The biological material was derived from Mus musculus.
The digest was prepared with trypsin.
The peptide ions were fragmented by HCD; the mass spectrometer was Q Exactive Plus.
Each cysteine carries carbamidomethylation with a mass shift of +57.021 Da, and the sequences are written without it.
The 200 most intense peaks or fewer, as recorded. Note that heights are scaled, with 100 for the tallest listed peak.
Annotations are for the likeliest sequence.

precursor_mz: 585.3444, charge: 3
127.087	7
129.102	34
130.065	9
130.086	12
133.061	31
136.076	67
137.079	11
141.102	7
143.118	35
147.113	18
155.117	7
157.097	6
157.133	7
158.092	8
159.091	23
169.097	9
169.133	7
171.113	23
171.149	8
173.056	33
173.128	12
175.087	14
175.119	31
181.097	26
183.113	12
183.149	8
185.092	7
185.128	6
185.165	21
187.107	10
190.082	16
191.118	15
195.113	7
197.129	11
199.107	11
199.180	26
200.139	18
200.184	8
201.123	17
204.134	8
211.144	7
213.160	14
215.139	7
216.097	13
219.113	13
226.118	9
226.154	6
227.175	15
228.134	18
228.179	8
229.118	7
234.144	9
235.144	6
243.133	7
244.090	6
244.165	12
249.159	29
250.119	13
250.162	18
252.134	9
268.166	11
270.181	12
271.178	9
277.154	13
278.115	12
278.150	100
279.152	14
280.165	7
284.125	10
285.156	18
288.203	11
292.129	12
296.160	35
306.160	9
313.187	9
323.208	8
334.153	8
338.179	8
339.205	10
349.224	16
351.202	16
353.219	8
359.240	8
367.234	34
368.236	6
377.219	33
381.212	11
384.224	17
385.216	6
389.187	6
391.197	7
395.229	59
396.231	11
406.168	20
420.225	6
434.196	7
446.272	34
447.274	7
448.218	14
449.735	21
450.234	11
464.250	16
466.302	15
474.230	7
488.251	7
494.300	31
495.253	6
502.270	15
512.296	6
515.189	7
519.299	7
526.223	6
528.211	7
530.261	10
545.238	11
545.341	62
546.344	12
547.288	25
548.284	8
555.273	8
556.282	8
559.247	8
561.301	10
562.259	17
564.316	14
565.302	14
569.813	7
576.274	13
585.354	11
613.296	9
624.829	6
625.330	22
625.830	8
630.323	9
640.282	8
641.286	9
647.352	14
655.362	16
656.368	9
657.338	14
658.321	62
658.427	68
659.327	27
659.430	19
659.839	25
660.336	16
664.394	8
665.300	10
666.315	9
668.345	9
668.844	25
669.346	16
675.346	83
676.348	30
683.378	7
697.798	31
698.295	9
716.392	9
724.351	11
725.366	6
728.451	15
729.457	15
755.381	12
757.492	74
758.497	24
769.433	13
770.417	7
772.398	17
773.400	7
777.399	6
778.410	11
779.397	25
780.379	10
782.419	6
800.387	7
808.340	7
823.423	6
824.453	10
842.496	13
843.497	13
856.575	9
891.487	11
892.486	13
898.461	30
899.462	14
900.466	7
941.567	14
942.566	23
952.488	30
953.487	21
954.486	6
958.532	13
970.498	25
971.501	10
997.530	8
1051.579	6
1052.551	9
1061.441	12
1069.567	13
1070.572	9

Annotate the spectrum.
757.49: y6 | 658.43: y5 | 136.08: immonium Y | 545.34: y4 | 175.12: y1 | 758.50: y6 13C | 659.43: y5 13C | 200.14: y3-NH3++ | 546.34: y4 13C | 137.08: immonium Y 13C | 288.20: y2 | 381.21: b6++ | 630.32: b5-H2O | 271.18: y2-NH3 | 158.09: y1-NH3 | 391.20: b3 | 235.14: a2

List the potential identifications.
VYQEKIHVVLEKLR
Estimated confidence: high, 90%

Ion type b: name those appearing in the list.
b3 and b6.

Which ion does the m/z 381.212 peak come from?
That peak, m/z 381.212, is b6++: the first 6 residues (VYQEKI), charge 2+.

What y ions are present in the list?
y1, y2, y4, y5 and y6.